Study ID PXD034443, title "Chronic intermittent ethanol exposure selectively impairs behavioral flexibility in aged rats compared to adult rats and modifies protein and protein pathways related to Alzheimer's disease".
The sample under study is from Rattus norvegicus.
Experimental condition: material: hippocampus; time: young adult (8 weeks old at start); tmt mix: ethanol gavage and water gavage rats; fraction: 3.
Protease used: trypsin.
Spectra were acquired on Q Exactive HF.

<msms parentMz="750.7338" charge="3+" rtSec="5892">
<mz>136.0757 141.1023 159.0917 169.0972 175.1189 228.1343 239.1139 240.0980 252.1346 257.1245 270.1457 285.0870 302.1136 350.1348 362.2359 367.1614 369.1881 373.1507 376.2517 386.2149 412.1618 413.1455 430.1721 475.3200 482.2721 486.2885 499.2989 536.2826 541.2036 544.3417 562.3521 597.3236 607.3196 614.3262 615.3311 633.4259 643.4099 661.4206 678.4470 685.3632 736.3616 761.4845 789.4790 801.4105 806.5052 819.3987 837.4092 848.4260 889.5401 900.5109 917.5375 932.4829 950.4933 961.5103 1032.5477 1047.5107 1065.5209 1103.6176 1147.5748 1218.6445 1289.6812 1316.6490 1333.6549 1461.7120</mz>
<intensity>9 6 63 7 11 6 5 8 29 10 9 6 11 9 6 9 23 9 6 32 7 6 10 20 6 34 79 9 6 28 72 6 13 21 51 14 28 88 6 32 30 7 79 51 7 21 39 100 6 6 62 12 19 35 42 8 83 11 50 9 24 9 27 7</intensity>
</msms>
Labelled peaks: 848.4260 [y7] | 661.4206 [b4] | 499.2989 [y4] | 789.4790 [b5] | 562.3521 [b3] | 159.0917 [immonium W] | 917.5375 [b6] | 1147.5748 [y10] | 1032.5477 [y9] | 961.5103 [y8] | 386.2149 [y3] | 685.3632 [y6] | 643.4099 [b4-H2O] | 544.3417 [b3-H2O] | 1333.6549 [y11] | 1289.6812 [b9] | 369.1881 [y3-NH3] | 614.3262 [y5] | 475.3200 [b2] | 633.4259 [a4] | 175.1189 [y1] | 302.1136 [int. WD] | 1103.6176 [b7] | 430.1721 [int. QWD] | 257.1245 [int. QQ] | 1218.6445 [b8] | 373.1507 [int. WDA] | 136.0757 [immonium Y] | 350.1348 [int. YAD] | 761.4845 [a5] | 1461.7120 [y12] | 889.5401 [a6] | 900.5109 [b6-NH3] | 482.2721 [y4-NH3] | 362.2359 [b1] | 228.1343 [int. VQ]
Suggested sequence: [TMTpro]-GLSVQQWDAIYADLPNR - 99%
Precursor error: +1.4 ppm
Matched intensity: 68%
Cleavages seen: 15 of 16